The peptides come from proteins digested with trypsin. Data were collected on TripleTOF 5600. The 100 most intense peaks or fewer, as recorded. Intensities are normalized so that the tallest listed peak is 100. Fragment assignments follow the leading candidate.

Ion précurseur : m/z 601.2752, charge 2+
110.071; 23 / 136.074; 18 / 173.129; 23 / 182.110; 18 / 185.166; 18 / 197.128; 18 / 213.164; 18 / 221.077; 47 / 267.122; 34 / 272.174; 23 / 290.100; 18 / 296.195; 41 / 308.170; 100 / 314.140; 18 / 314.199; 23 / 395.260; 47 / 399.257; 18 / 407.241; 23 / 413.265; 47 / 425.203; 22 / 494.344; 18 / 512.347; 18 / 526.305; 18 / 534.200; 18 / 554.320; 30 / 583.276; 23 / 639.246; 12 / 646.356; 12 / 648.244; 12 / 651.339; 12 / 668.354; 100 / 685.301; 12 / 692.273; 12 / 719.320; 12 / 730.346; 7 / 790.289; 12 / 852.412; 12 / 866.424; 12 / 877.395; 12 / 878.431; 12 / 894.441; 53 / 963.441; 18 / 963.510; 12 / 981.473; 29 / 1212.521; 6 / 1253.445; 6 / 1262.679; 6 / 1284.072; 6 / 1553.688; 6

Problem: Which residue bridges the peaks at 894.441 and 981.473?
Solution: The residue matching the gap of 87.032 is serine (S), residue mass 87.032.

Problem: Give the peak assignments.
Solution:
221.077  y2 +SD
534.200  y5 +PES
648.244  y6 +N
308.170  b3 +AVH
407.241  b4 +V
554.320  b5 +F
668.354  b6 +N
894.441  b8 +PE
981.473  b9 +S
290.100  y3-H2O
110.071  immonium H

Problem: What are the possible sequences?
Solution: AVHVFNPESSD
ID confidence: near certain

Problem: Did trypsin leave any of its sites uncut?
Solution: The peptide contains none.

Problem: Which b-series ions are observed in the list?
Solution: b3, b4, b5, b6, b8 and b9.

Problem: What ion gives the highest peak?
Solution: That's b6 at m/z 668.354, in other words the first 6 residues (AVHVFN), charge 1+.